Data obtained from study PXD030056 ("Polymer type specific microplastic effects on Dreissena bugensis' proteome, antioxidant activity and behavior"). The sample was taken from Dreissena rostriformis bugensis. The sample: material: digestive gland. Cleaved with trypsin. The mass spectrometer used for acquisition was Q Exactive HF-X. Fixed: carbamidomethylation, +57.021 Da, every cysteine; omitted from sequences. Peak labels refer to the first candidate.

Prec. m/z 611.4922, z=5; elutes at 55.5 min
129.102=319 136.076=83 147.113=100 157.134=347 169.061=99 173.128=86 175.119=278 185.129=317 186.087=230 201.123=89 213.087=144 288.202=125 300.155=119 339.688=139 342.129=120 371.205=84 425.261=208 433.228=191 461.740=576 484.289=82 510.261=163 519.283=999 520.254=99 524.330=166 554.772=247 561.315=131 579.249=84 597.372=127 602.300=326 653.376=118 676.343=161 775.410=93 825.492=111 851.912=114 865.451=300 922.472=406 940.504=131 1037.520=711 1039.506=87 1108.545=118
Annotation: y1 at 147.11, y6 at 579.25, y1-H2O at 129.10, imm Y at 136.08
What it could be:
1. LKTNHHGHSGYLNCVTVSPDGSLCASGGK, probability 0.60
Observed mass: 3052.425 Da
Likely co-fragmented peptide: LADGPDEVHLR/2 at m/z 611.31, with y1 at 175.12, b2 at 185.13, y2 at 288.20, b3 at 300.16, y3 at 425.26, y4 at 524.33, y5 at 653.38, y7 at 865.45, y8 at 922.47, y10 at 1108.55